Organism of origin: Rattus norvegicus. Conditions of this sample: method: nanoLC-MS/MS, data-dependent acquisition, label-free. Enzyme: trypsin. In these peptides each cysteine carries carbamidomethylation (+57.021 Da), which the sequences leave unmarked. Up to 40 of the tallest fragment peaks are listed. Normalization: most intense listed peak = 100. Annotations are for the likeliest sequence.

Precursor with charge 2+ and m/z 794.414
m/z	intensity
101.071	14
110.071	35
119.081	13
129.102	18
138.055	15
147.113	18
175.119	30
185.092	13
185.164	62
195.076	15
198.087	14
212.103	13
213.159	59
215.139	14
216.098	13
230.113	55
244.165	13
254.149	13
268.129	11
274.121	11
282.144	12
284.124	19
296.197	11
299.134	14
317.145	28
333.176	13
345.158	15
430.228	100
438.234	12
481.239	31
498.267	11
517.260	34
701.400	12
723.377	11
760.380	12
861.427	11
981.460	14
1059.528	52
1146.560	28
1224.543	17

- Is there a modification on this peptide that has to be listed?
  Negative.

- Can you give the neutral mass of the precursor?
  1586.813 Da, from (m/z − 1.00728) × 2.

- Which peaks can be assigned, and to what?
  147.113,y1 +K
333.176,y3 +GE
430.228,y4 +P
517.260,y5 +S
760.380,y8 +TAA
861.427,y9 +T
1059.528,y11 +PT
1146.560,y12 +S
213.159,b2 +VL
129.102,y1-H2O
296.197,b3-H2O
185.164,a2
185.092,internal-SP
198.087,internal-QS-H2O
212.103,internal-TQ-H2O
215.139,internal-LT
216.098,internal-QS
230.113,internal-TQ
284.124,internal-PGE
299.134,internal-TQS-H2O
317.145,internal-TQS
101.071,Imm-Q

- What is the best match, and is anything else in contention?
  VLTQSPTTTAASPGEK - 0.99